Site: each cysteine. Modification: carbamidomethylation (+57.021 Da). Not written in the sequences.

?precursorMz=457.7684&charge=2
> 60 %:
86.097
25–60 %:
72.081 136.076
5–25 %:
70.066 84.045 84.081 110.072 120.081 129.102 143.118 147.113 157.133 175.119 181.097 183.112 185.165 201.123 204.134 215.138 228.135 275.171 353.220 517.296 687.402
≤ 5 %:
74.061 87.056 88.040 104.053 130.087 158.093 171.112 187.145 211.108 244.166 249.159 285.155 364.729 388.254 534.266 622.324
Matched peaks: none made
Assignment: unknown

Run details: Protease used: trypsin. The spectra were recorded on Q Exactive HF.